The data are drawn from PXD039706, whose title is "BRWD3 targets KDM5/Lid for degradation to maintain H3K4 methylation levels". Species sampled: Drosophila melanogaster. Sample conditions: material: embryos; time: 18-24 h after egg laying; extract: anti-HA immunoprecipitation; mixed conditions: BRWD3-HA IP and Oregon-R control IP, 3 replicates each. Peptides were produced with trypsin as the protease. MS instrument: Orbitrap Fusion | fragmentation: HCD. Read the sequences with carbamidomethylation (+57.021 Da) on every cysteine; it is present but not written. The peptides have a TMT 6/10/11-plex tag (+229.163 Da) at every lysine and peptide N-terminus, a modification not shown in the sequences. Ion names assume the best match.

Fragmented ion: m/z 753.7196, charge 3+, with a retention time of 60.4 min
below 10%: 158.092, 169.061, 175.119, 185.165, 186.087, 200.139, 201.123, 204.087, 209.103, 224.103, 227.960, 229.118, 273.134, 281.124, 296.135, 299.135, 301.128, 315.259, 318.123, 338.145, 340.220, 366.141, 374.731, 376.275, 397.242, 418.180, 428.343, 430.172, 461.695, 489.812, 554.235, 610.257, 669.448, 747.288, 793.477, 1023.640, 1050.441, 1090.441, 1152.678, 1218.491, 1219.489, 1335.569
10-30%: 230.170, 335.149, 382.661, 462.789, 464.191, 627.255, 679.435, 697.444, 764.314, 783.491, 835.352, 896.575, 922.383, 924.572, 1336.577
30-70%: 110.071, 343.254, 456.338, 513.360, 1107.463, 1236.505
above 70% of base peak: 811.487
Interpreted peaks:
y1	175.119
y2	335.149
y3	464.191
y4	627.255
y5	764.314
y5^2	382.661
y6	835.352
y6^2	418.180
y7	922.383
y7^2	461.695
y8	1050.441
y9	1107.463
y9^2	554.235
y10	1236.505
y11	1335.569
b1	343.254
b2	456.338
b3	513.360
b5	697.444
b6	811.487
b7	924.572
b8	1023.640
b9	1152.678
y1-17	158.092
y2-17	318.123
y5-17	747.288
y9-17	1090.441
y10-18	1218.491
y10-17	1219.489
b5-18	679.435
b6-18	793.477
a1	315.259
a2	428.343
a5	669.448
a6	783.491
a7	896.575
internal GQ	186.087
internal VE-28	201.123
internal AH	209.103
internal VE	229.118
internal HY-28	273.134
internal PSN-18	281.124
internal SAH	296.135
internal PSN	299.135
internal HY	301.128
internal HYE	430.172
immonium H	110.071
intact tag	230.170
y11+i	1336.577
Peptide call: LIGPSNLVEGQSAHYECR (confident)
Modifications: only the fixed ones
Formula: C94[13C]4H156N27[15N]O31S
Error: +2.4 ppm
Matched intensity: 92%
Bonds covered: 16 of 17
From protein: Titin (sls, Q9I7U4)
Organism: Drosophila melanogaster
Precursor neutral mass: 2258.137 Da